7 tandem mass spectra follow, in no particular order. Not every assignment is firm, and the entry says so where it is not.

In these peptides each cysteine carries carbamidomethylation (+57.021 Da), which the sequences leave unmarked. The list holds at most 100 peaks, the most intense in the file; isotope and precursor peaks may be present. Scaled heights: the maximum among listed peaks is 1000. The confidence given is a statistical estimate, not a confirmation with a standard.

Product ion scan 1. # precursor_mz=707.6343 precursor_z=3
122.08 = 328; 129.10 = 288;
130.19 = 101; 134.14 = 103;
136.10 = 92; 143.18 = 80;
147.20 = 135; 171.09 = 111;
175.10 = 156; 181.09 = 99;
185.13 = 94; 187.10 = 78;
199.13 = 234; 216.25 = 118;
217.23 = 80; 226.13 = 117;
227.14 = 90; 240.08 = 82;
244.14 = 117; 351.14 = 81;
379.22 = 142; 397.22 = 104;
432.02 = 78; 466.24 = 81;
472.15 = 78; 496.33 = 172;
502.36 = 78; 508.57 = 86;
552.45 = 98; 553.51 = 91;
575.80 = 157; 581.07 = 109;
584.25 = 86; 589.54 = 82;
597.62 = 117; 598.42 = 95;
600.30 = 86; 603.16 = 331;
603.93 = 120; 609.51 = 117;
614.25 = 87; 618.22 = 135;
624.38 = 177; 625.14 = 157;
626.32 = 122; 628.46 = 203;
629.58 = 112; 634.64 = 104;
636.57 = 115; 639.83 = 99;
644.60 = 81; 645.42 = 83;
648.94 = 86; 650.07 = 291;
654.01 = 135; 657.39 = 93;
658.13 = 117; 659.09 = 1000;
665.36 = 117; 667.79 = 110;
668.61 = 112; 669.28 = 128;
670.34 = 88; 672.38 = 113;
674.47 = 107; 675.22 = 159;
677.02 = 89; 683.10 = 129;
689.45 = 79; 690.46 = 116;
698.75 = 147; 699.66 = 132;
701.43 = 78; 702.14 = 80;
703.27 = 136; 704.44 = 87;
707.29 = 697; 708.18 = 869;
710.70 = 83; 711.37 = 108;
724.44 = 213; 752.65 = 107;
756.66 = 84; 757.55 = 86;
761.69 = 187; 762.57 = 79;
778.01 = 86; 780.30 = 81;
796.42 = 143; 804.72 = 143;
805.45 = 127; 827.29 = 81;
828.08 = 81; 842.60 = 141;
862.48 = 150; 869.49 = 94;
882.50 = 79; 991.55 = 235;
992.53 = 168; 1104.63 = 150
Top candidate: ESS(ph)ESTNTTIEDEDTKVR [60%] / ES(ph)SESTNTTIEDEDTKVR [30%]
The fragments leave the site open.
Protein: Calcium/calmodulin-dependent protein kinase type II subunit alpha (CAMK2A, Q9UQM7)
Taxon: Homo sapiens
Assigned peaks, taking the likeliest candidate: {"175.10": "y1", "618.22": "y5", "862.48": "y7", "432.02": "y7²⁺", "991.55": "y8", "1104.63": "y9", "654.01": "y11²⁺", "761.69": "y13²⁺", "869.49": "y15²⁺", "701.43": "b6", "199.13": "b2-H2O", "600.30": "b5 or y5-H2O", "752.65": "b13²⁺ or y13-H2O²⁺", "675.22": "parent-H3PO4³⁺", "992.53": "y8 isotope"}

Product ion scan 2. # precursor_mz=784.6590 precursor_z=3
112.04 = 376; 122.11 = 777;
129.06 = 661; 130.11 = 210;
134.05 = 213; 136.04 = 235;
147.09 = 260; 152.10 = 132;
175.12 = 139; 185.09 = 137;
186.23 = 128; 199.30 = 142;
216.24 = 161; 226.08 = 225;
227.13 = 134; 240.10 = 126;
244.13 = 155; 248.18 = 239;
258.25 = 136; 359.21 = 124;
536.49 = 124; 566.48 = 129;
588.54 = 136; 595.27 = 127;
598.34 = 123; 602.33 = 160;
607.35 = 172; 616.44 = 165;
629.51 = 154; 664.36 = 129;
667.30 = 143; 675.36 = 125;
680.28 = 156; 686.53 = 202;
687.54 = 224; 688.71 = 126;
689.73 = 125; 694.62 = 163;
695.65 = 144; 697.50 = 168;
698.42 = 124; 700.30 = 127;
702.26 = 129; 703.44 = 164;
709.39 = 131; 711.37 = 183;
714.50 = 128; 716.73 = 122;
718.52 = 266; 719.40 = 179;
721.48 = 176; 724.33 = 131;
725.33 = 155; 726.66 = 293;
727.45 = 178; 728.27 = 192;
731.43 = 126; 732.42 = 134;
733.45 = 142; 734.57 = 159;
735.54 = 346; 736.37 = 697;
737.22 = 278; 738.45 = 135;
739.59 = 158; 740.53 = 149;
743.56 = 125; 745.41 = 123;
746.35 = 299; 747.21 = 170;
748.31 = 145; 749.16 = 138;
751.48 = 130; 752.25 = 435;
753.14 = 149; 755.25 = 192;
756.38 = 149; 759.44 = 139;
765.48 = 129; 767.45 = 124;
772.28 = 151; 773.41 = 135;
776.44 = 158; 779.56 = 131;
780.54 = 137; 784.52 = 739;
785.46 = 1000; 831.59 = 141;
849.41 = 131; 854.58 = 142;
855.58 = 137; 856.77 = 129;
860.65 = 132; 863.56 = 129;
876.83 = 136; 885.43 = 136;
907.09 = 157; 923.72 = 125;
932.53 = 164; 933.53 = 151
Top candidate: SDGVKESSES(ph)TNTTIEDEDTK [30%] / SDGVKESSEST(ph)NTTIEDEDTK [20%] / SDGVKESS(ph)ESTNTTIEDEDTK [15%] / SDGVKESSESTNT(ph)TIEDEDTK [10%] / other [25%]
The fragments leave the site open.
Assigned peaks, taking the likeliest candidate: {"147.09": "y1", "248.18": "y2", "607.35": "y5", "736.37": "y6", "849.41": "y7", "359.21": "b4", "616.44": "b6", "129.06": "y1-H2O", "185.09": "b2-H2O", "598.34": "b6-H2O", "175.12": "a2", "703.44": "b7 or b14-H3PO4²⁺", "752.25": "parent-H3PO4³⁺", "737.22": "y6 isotope"}

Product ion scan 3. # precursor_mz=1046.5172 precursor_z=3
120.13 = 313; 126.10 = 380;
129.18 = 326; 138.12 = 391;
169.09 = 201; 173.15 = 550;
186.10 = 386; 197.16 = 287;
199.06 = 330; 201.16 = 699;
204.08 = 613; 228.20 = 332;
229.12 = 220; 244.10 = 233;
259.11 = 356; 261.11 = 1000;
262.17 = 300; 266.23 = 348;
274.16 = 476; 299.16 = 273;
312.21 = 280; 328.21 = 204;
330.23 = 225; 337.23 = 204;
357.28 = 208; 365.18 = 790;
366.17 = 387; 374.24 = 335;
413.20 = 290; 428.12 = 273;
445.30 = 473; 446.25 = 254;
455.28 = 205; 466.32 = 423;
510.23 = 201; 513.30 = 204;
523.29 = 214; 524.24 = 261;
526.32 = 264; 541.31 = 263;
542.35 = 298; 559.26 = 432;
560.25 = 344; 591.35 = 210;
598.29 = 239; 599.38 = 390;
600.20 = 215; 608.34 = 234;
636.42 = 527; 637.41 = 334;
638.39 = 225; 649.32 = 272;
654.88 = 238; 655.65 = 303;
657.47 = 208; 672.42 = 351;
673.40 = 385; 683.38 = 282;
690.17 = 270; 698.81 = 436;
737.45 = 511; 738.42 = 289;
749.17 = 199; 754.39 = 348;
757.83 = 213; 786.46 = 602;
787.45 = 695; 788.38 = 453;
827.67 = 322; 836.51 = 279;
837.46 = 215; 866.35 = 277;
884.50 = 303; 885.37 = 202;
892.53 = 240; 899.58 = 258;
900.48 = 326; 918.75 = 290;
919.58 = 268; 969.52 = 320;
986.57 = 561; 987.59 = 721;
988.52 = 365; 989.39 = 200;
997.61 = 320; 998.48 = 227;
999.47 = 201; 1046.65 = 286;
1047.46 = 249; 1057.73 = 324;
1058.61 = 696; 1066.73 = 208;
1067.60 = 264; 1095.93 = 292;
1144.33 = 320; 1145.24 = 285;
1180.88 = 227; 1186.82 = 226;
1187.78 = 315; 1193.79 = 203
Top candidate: TVPPAVTGITFLSGGQS(ph)EEEASINLNAINK [40%] / TVPPAVTGIT(ph)FLSGGQSEEEASINLNAINK [25%] / TVPPAVTGITFLS(ph)GGQSEEEASINLNAINK [20%] / TVPPAVT(ph)GITFLSGGQSEEEASINLNAINK [15%]
The fragments leave the site open.
Protein: Fructose-bisphosphate aldolase A (ALDOA, P04075)
Taxon: Homo sapiens
Assigned peaks, taking the likeliest candidate: {"261.11": "y2", "374.24": "y3", "445.30": "y4", "559.26": "y5", "672.42": "y6", "786.46": "y7", "899.58": "y8", "986.57": "y9", "1057.73": "y10", "201.16": "b2", "466.32": "b5", "836.51": "b9", "244.10": "y2-NH3", "541.31": "y5-H2O", "542.35": "y5-NH3", "173.15": "a2", "1067.60": "b21-H2O²⁺ or b11-NH3", "120.13": "imm. F"}

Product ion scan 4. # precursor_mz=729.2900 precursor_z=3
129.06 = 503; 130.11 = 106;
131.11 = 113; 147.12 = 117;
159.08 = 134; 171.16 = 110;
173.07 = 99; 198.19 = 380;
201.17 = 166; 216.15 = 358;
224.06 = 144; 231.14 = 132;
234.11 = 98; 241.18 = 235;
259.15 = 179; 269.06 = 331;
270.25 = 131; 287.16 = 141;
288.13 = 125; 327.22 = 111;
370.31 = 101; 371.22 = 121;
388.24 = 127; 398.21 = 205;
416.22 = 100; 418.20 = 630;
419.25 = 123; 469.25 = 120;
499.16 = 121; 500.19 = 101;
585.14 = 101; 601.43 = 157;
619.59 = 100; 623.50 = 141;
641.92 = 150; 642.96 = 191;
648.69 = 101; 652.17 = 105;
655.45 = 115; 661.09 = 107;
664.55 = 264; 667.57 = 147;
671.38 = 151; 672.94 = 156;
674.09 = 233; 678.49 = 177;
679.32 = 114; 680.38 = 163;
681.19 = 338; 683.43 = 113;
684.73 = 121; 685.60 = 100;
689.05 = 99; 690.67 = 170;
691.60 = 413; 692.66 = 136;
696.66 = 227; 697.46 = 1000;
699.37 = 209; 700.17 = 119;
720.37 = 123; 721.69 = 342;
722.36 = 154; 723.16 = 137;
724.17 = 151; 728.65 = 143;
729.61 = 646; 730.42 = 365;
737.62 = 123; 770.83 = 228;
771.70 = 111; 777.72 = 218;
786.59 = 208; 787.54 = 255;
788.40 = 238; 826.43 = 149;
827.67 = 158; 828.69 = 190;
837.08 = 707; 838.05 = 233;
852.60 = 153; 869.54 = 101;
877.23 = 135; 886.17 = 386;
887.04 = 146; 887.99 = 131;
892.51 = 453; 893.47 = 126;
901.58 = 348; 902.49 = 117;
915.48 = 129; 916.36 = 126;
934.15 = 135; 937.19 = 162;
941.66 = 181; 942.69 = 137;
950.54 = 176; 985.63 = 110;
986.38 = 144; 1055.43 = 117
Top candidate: AGSAETESATKAS(ph)TDNS(ph)PSSK [75%] / AGSAETESATKAST(ph)DNS(ph)PSSK [20%]
The fragments leave the site open.
Protein: Neuromodulin (GAP43, P17677)
Taxon: Homo sapiens
Assigned peaks, taking the likeliest candidate: {"147.12": "y1", "234.11": "y2", "418.20": "y4", "585.14": "y5", "699.37": "y6", "915.48": "y8", "691.60": "y12²⁺", "770.83": "y14²⁺", "886.17": "y16²⁺", "950.54": "y17²⁺", "129.06": "b2", "216.15": "b3", "287.16": "b4", "416.22": "b5", "837.08": "y16-H3PO4²⁺", "901.58": "y17-H3PO4²⁺", "198.19": "b3-H2O", "269.06": "b4-H2O", "398.21": "b5-H2O", "419.25": "y4 isotope"}

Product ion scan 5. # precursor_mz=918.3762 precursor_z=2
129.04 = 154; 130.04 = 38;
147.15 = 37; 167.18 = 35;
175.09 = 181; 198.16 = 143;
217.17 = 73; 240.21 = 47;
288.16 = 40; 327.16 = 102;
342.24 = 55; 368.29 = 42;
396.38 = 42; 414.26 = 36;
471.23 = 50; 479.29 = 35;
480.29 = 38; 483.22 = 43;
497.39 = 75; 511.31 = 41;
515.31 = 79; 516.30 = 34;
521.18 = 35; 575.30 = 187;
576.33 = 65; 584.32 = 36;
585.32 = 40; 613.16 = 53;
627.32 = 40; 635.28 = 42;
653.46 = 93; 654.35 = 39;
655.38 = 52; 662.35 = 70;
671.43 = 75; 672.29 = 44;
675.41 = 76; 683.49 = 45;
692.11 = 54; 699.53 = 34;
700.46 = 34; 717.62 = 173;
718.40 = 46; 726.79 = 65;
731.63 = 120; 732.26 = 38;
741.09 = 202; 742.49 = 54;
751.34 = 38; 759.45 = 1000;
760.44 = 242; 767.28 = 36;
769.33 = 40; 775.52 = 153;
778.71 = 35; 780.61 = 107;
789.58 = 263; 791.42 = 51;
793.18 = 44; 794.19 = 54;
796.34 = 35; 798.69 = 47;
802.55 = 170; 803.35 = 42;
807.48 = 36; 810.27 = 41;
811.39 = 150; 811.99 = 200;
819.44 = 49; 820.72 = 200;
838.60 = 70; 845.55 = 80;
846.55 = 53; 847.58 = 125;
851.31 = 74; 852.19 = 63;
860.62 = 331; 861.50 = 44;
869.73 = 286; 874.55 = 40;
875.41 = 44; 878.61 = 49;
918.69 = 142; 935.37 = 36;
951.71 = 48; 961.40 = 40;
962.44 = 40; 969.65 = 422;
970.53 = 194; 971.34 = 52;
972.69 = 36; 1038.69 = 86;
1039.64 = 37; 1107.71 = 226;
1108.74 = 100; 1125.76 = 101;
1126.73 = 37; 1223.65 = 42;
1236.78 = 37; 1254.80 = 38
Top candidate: TSS(ph)KESS(ph)PIPSPTSDR [40%] / T(ph)SSKESS(ph)PIPSPTSDR [40%] / TS(ph)SKESS(ph)PIPSPTSDR [15%]
The fragments leave the site open.
Protein: Spectrin beta chain, non-erythrocytic 1 (SPTBN1, Q01082)
Taxon: Homo sapiens
Assigned peaks, taking the likeliest candidate: {"175.09": "y1", "575.30": "y5", "662.35": "y6", "759.45": "y7", "969.65": "y9", "1223.65": "y11", "741.09": "y13²⁺", "613.16": "b5", "1038.69": "y10-H3PO4", "1125.76": "y11-H3PO4", "775.52": "y14-H3PO4²⁺", "515.31": "b5-H3PO4", "769.33": "b7-H3PO4", "585.32": "a5", "869.73": "parent-H3PO4²⁺", "516.30": "b5-H3PO4 isotope", "576.33": "y5 isotope", "760.44": "y7 isotope", "970.53": "y9 isotope", "1039.64": "y10-H3PO4 isotope", "1126.73": "y11-H3PO4 isotope"}

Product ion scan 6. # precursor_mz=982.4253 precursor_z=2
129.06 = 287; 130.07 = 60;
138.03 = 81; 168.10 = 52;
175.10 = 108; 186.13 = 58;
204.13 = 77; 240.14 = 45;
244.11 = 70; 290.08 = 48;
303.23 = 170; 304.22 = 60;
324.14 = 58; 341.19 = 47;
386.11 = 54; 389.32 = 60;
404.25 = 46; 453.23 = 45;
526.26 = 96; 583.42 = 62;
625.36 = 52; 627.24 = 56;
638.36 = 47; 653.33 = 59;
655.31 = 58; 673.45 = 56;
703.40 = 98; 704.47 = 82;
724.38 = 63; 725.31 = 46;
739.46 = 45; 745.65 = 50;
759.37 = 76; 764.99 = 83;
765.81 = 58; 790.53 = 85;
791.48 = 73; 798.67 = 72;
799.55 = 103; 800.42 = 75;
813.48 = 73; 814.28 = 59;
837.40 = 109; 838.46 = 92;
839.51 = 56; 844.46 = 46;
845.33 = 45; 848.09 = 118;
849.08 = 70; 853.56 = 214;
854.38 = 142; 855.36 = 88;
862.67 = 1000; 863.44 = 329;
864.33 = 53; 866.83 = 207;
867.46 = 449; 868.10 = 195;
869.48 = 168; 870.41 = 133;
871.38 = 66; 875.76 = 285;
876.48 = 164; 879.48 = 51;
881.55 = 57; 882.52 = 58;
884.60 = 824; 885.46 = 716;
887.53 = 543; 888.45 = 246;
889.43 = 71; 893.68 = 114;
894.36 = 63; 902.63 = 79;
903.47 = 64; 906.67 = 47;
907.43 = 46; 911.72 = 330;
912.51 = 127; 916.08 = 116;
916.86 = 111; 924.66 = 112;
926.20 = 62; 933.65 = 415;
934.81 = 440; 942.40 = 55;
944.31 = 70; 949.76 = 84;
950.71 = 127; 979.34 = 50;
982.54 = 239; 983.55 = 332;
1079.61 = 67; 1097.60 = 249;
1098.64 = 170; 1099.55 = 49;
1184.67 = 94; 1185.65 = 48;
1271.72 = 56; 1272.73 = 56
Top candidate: TSSKES(ph)S(ph)PIPSPTSDRK [30%] / T(ph)SS(ph)KESSPIPSPTSDRK [25%] / TS(ph)S(ph)KESSPIPSPTSDRK [15%] / T(ph)S(ph)SKESSPIPSPTSDRK [15%]
The fragments leave the site open.
Protein: Spectrin beta chain, non-erythrocytic 1 (SPTBN1, Q01082)
Taxon: Homo sapiens
Assigned peaks, taking the likeliest candidate: {"303.23": "y2", "703.40": "y6", "790.53": "y7", "887.53": "y8", "1097.60": "y10", "404.25": "b4", "867.46": "b7", "129.06": "y1-H2O", "869.48": "y8-H2O", "1079.61": "y10-H2O", "386.11": "b4-H2O", "979.34": "b9-H3PO4", "933.65": "parent-H3PO4²⁺", "888.45": "y8 isotope", "1098.64": "y10 isotope"}

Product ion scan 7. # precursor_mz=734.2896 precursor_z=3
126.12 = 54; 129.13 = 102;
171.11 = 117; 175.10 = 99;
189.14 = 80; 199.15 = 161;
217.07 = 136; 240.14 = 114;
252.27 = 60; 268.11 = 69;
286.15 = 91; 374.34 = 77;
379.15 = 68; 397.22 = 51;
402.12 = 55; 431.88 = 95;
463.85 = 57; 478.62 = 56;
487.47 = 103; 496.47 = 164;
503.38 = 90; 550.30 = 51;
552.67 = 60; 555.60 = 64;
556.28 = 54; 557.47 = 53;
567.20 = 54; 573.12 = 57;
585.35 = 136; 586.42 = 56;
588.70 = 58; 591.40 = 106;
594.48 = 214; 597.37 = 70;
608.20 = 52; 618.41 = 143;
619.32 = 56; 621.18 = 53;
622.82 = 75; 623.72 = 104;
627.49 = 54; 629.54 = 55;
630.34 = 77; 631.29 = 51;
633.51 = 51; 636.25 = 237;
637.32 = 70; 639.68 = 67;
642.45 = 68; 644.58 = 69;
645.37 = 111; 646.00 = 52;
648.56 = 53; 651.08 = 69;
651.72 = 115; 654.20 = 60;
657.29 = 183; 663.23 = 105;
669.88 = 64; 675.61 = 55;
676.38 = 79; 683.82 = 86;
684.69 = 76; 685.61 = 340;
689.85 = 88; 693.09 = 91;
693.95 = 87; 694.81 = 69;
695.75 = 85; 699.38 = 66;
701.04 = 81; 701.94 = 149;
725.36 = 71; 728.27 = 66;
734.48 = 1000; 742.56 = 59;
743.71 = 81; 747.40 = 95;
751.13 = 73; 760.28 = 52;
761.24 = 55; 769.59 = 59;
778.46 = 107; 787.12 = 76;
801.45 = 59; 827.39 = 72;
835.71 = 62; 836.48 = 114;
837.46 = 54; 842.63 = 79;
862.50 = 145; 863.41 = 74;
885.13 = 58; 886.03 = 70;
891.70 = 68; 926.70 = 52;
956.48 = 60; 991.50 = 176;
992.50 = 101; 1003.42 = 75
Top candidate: ESSES(ph)TNTT(ph)IEDEDTKVR [40%] / ESSES(ph)TNT(ph)TIEDEDTKVR [20%] / ESS(ph)ESTNTT(ph)IEDEDTKVR [10%] / ESS(ph)ESTNT(ph)TIEDEDTKVR [5%] / other [25%]
The fragments leave the site open.
Assigned peaks, taking the likeliest candidate: {"175.10": "y1", "402.12": "y3", "503.38": "y4", "618.41": "y5", "747.40": "y6", "862.50": "y7", "991.50": "y8", "496.47": "y8²⁺", "751.13": "y12²⁺", "885.13": "y14²⁺", "217.07": "b2", "594.48": "y10-H3PO4²⁺", "199.15": "b2-H2O", "286.15": "b3-H2O", "189.14": "a2", "701.94": "parent-H3PO4³⁺", "619.32": "y5 isotope", "863.41": "y7 isotope", "992.50": "y8 isotope"}

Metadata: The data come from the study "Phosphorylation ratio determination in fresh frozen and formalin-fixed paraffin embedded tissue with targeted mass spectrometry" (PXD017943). Biological source: Homo sapiens. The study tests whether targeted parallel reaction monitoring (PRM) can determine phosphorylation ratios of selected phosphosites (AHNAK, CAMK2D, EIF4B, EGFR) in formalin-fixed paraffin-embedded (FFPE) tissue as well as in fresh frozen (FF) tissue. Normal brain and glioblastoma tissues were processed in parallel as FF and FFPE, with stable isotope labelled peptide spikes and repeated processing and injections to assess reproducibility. What were the spectra measured on? Orbitrap Fusion Lumos. MS2 resolution: low (0.5 m/z tolerance).